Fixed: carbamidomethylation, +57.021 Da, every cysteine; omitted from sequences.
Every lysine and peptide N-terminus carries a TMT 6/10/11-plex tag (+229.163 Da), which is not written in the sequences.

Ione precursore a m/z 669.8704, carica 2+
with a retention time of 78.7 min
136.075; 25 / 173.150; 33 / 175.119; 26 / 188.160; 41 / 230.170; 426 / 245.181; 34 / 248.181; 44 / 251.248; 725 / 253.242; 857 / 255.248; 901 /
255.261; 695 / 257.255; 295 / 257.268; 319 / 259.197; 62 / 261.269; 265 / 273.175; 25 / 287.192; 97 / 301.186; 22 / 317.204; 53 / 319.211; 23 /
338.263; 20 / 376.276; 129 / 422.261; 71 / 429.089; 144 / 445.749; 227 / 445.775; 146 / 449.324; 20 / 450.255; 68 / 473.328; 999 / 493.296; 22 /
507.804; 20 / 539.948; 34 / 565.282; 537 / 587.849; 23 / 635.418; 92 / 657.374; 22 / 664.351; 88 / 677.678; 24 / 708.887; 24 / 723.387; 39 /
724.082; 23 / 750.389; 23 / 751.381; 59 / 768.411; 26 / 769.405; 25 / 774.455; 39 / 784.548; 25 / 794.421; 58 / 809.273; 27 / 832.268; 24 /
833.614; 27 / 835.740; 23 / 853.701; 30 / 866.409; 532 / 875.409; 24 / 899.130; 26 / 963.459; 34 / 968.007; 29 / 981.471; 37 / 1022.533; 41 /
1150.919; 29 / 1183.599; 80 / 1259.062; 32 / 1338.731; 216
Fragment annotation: 473.328 -> y2 | 565.282 -> b3 | 866.409 -> b6 | 230.170 -> whole tag | 1338.731 -> precursor | 376.276 -> y1 | 287.192 -> b1 | 664.351 -> b4 | 422.261 -> a2 | 450.255 -> b2 | 259.197 -> a1 | 751.381 -> b5 | 774.455 -> y5 | 723.387 -> a5 | 963.459 -> b7 | 136.075 -> immonium Y | 657.374 -> y4-H2O
Suggested sequence: GYDVSDPK
Assignment confidence: near certain, 99%
Mods: only the fixed ones
Chemical formula: C54[13C]8H97N11[15N]2O19
Calculated monoisotopic mass: 1337.7233 Da
Precursor mass error: +2.2 ppm
Intensity explained: 37%
Bond coverage: 7 of 7
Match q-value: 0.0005
Species: Cyprinodon variegatus
Order taken from the database: none

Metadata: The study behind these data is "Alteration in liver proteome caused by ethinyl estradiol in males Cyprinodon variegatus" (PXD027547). The specimen is from Cyprinodon variegatus. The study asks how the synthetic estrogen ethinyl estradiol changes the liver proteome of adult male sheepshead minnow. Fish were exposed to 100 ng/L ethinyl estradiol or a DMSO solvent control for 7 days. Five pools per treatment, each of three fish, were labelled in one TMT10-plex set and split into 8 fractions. The protein sample was treated with trypsin for digestion. The instrument in this experiment was LTQ Orbitrap Elite.